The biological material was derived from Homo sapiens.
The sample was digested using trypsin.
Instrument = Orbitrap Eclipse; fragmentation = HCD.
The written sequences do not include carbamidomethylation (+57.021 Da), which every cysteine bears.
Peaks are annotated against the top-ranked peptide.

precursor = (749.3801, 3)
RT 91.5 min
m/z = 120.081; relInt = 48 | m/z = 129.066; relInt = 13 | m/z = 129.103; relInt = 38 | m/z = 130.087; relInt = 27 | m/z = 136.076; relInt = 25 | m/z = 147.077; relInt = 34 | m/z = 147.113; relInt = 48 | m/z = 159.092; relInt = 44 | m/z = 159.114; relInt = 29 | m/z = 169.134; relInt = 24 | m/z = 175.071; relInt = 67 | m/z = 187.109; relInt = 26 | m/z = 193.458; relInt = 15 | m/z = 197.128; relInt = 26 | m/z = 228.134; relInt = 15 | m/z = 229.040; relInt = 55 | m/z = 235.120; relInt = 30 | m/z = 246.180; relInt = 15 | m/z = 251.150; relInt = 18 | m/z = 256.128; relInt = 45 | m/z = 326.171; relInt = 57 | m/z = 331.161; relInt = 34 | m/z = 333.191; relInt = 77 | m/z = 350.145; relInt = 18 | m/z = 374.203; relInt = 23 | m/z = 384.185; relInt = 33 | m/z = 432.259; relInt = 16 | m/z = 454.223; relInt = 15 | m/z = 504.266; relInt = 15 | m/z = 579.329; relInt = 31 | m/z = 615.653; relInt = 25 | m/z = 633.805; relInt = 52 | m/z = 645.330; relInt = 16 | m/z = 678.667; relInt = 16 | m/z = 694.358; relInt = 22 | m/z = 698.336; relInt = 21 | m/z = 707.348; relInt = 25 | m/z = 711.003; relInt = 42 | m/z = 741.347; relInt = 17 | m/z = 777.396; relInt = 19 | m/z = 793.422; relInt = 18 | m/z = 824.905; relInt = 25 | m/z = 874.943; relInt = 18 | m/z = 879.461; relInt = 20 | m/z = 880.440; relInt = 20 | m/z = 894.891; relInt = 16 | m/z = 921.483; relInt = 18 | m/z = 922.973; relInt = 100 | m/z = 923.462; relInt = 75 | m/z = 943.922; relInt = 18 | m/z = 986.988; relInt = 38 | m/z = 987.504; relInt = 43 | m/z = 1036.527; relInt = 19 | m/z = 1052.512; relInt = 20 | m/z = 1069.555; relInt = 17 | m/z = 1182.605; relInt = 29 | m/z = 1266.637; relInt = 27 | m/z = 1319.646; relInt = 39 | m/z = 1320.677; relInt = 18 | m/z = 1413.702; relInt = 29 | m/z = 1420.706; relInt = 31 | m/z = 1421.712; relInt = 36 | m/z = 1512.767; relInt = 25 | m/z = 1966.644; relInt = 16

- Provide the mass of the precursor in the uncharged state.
  2245.118 Da = 3 × (m/z − 1.00728).

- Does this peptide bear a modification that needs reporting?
  None.

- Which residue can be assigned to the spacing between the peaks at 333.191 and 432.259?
  Here the gap is 99.068, a match for valine (V) with its residue mass of 99.068.

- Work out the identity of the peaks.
  y1: 147.113
y2: 333.191
y3: 432.259
y4: 579.329
y5: 694.358
y6: 793.422
y7: 921.483
y9: 1182.605
y10: 1319.646
y11: 1420.706
y13^2+: 824.905
y15^2+: 922.973
y17^2+: 986.988
y18^2+: 1036.527
b2: 175.071
b4: 331.161
y1-18: 129.103
y1-17: 130.087
b3-18: 256.128
b5-18: 384.185
a2: 147.077
int GA: 129.066
int SV-28: 159.114
int PV-28: 169.134
int SV: 187.109
int PV: 197.128
int QV: 228.134
int PVE: 326.171
F immonium: 120.081
W immonium: 159.092
y11 isotope: 1421.712

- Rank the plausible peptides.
  SSVGAPVEVTHNFQVDFVWK, confident, 99%

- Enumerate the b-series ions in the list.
  b2 and b4.

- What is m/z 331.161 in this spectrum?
  You are looking at b4 at m/z 331.161, which corresponds to the first 4 residues (SSVG), charge 1+.

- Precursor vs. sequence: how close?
  Referenced to the computed m/z of 749.3795, the error is +0.8 ppm.

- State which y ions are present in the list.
  y1, y2, y3, y4, y5, y6, y7, y9, y10, y11, y13, y15, y17 and y18.